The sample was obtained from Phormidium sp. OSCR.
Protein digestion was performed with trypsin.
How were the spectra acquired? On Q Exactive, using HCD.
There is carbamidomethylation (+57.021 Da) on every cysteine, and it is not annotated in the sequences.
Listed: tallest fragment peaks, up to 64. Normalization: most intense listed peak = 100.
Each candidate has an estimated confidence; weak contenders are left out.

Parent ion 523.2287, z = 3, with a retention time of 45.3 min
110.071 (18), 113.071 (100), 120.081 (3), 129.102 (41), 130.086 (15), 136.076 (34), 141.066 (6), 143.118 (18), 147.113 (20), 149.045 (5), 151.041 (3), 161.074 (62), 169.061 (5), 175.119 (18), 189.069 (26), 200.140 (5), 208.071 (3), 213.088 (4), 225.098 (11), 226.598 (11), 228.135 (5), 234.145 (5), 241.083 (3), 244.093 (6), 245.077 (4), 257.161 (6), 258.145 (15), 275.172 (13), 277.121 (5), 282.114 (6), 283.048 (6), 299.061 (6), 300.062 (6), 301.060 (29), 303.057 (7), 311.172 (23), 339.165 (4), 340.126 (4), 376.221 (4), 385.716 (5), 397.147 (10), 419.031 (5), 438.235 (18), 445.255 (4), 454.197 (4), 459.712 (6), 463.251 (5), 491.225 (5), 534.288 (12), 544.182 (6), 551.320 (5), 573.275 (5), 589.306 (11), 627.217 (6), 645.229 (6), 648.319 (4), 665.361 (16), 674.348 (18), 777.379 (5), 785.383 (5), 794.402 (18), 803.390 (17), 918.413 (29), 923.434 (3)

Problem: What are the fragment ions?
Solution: 110.07 [imm. H], 129.10 [y1-H2O], 130.09 [y1-NH3], 136.08 [imm. Y], 147.11 [y1], 225.10 [b2], 257.16 [y2-H2O], 258.15 [y2-NH3], 275.17 [y2], 340.13 [b3], 397.15 [b4], 438.24 [y3], 534.29 [y4-NH3], 544.18 [b5], 551.32 [y4], 627.22 [b6-H2O], 645.23 [b6], 665.36 [y5], 777.38 [y6-NH3], 794.40 [y6]

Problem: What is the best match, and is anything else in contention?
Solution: SHDGM[+15.9949]TEENLYQK
Match confidence: near certain

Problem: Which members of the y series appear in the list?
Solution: y1, y2, y3, y4, y5 and y6.

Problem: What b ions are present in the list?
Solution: b2, b3, b4, b5 and b6.